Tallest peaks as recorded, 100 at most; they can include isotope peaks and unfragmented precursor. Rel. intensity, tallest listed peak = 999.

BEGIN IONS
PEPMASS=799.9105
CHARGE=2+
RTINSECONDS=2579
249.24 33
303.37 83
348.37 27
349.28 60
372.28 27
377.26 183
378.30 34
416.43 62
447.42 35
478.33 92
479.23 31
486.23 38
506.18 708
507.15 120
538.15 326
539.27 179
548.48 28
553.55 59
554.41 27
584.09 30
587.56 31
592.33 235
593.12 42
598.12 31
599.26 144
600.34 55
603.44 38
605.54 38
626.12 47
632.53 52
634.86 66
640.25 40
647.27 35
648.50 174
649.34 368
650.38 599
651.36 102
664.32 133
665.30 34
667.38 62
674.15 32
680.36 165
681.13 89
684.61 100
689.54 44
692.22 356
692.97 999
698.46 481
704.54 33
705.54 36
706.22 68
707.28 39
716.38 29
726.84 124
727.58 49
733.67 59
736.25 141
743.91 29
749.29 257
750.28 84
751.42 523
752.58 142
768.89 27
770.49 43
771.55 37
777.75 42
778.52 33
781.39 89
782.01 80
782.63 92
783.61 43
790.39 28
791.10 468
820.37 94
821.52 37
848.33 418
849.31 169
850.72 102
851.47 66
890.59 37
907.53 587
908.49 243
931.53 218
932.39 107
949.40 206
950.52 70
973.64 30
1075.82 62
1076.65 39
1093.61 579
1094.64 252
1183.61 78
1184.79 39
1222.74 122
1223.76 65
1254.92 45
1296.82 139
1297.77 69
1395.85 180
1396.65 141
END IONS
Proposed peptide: [-17.0265]-QQHEWGVTPHLVGK
Match probability: 0.99
Modifications: cyclisation to pyroglutamate on the N-terminus
Share of listed intensity explained: 58%
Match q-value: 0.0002
Measured neutral mass: 1597.806 Da
Peak annotations:
| m/z | ion |
|---|---|
| 303.37 | y3 |
| 650.38 | y6 |
| 751.42 | y7 |
| 907.53 | y9 |
| 1093.61 | y10 |
| 1222.74 | y11 |
| 680.36 | y12(2+) |
| 377.26 | b3 |
| 506.18 | b4 |
| 692.22 | b5 |
| 749.29 | b6 |
| 848.33 | b7 |
| 949.40 | b8 |
| 1183.61 | b10 |
| 592.33 | b10(2+) |
| 698.46 | b12(2+) |
| 726.84 | b13(2+) |
| 890.59 | y9-NH3 |
| 349.28 | a3 |
| 664.32 | a5 |
| 820.37 | a7 |
| 791.10 | prec-H2O(2+) |
| 378.30 | b3 iso1 |
| 507.15 | b4 iso1 |
| 651.36 | y6 iso1 |
| 750.28 | b6 iso1 |
| 752.58 | y7 iso1 |
| 849.31 | b7 iso1 |
| 908.49 | y9 iso1 |
| 950.52 | b8 iso1 |
| 1094.64 | y10 iso1 |
| 1184.79 | b10 iso1 |
| 1223.76 | y11 iso1 |

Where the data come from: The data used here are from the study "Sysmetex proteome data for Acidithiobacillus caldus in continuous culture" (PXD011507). The biological source of the sample is Acidithiobacillus caldus. Sample details: strain: DSM 8584; genome: GCF_000175575.2; setting: axenic continuous culture, 38 °C; medium: Mackintosh basal salt medium with 5 mM potassium tetrathionate, pH 2.0. Proteolysis was carried out with trypsin. Instrument: LTQ Orbitrap Elite; fragmentation: CID. Fragment m/z values are accurate only to about 0.5.